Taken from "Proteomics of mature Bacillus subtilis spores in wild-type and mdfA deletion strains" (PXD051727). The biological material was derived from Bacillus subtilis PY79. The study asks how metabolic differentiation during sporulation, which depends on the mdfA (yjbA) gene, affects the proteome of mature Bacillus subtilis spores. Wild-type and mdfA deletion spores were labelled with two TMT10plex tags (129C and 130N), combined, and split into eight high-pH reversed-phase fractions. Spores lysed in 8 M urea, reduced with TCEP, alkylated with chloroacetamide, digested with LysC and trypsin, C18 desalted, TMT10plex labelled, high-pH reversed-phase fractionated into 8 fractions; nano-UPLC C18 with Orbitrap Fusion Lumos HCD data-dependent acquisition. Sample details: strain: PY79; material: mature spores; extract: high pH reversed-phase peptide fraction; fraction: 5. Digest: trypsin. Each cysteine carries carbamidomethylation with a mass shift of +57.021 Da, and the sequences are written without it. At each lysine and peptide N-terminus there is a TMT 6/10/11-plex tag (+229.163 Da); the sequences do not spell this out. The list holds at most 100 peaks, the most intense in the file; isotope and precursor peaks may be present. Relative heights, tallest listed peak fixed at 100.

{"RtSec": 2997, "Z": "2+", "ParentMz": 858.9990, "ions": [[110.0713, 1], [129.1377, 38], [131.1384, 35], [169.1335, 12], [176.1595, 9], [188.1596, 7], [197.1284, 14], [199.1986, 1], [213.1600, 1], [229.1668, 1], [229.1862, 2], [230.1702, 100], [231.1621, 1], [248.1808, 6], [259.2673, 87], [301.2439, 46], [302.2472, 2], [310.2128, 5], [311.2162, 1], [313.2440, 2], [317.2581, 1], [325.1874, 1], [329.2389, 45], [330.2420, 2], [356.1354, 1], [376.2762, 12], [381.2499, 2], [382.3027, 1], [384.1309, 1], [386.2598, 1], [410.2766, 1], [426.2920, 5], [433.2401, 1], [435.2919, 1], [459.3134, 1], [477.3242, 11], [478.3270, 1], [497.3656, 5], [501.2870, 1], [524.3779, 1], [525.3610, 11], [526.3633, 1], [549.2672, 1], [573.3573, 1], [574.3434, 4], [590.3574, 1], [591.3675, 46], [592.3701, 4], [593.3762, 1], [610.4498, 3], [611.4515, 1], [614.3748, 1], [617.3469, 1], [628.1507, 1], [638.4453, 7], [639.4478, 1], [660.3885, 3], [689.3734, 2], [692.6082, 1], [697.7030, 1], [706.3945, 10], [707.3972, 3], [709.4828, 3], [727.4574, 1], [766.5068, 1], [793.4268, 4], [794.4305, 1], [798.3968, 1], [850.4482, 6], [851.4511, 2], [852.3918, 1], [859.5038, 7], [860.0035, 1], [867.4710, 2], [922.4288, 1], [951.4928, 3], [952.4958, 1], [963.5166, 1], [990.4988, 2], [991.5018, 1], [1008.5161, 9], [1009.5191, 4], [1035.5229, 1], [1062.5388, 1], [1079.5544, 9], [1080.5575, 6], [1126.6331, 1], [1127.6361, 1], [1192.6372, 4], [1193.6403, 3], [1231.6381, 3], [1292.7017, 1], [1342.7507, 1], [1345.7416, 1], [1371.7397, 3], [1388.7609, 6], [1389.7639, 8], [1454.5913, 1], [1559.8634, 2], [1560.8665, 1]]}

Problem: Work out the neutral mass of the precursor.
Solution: First m/z − 1.00728, then × 2: 1715.983 Da.

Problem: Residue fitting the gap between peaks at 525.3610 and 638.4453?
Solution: The distance between the peaks is 113.0843, which fits the residue mass of leucine or isoleucine (L/I), 113.0841.

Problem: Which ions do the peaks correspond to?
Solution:
129.1377  reporter
131.1384  reporter
169.1335  internal PV-CO
197.1284  internal PV
213.1600  internal VI
230.1702  tag ion
301.2439  a1
302.2472  a1 M+1
310.2128  internal PVI
311.2162  internal PVI M+1
329.2389  b1
330.2420  b1 M+1
376.2762  y1
381.2499  internal PVIA
426.2920  b2
459.3134  y2-H2O
477.3242  y2
478.3270  y2 M+1
497.3656  a3
525.3610  b3
526.3633  b3 M+1
573.3573  y3-H2O
574.3434  y3-NH3
591.3675  y3
592.3701  y3 M+1
593.3762  y3 M+2
610.4498  a4
611.4515  a4 M+1
638.4453  b4
639.4478  b4 M+1
689.3734  y4-NH3
706.3945  y4
707.3972  y4 M+1
709.4828  b5
766.5068  b6
793.4268  y5
794.4305  y5 M+1
850.4482  y6
851.4511  y6 M+1
951.4928  y7
952.4958  y7 M+1
990.4988  y8-H2O
991.5018  y8-H2O M+1
1008.5161  y8
1009.5191  y8 M+1
1079.5544  y9
1080.5575  y9 M+1
1126.6331  b10
1127.6361  b10 M+1
1192.6372  y10
1193.6403  y10 M+1
1371.7397  y12-NH3
1388.7609  y12
1389.7639  y12 M+1

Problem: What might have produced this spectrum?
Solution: VPVIAGTGSN[+0.9840]NTK (99%)

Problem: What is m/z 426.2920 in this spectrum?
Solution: m/z 426.2920 is assigned as b2, that is, the first 2 residues (VP), charge 1+.

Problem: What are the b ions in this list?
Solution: b1, b2, b3, b4, b5, b6 and b10.

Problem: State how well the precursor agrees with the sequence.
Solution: The theoretical value, m/z 858.9984, yields a relative error of +0.6 ppm.

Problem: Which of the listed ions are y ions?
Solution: y1, y2, y3, y4, y5, y6, y7, y8, y9, y10 and y12.